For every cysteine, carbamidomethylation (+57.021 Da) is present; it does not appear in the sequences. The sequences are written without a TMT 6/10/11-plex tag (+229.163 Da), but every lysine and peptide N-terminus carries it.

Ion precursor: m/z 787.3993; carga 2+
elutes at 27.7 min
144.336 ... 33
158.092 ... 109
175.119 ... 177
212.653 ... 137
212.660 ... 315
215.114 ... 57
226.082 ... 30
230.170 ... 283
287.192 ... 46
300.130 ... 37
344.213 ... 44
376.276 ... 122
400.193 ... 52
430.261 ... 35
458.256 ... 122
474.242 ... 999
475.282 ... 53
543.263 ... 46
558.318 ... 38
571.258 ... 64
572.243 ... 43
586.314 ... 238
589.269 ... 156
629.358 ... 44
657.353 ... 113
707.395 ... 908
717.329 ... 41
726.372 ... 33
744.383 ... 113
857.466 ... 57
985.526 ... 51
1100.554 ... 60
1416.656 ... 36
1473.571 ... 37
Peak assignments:
m/z 474.24: y5
m/z 230.17: tag ion
m/z 586.31: b4
m/z 175.12: y1
m/z 589.27: y6
m/z 458.26: b3
m/z 744.38: b6
m/z 657.35: b5
m/z 158.09: y1-NH3
m/z 1100.55: b9
m/z 215.11: y2-NH3
m/z 857.47: b7
m/z 400.19: y4-NH3
m/z 985.53: b8
m/z 287.19: b1
m/z 629.36: a5
m/z 344.21: b2
m/z 572.24: y6-NH3
m/z 717.33: y7
m/z 558.32: a4
m/z 300.13: GNQ internal
m/z 430.26: a3
m/z 726.37: b6-H2O
Matches: {"GGNQASLQN(+0.98)GNAGR": "99%"}
Modified residues: deamidation on N9 | Precursor mass error: +2.1 ppm | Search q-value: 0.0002 | Protein match: Extracellular superoxide dismutase [Cu-Zn] (Sod3, O09164) | Residues: 204-217 | Protein's organism: Mus musculus | Precursor neutral mass: 1572.784 Da | Order taken from the database: G10-G13

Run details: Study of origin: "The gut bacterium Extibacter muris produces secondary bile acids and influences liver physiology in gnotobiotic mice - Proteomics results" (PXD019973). Source species: Mus musculus. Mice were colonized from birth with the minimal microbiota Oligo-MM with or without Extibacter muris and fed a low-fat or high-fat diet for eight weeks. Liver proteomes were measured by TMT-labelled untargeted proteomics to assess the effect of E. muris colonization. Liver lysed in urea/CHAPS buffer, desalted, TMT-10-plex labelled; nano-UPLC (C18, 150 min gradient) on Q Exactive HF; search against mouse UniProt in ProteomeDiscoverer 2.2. The sample: material: liver. Cleaved with trypsin. Instrument for these spectra: Q Exactive HF.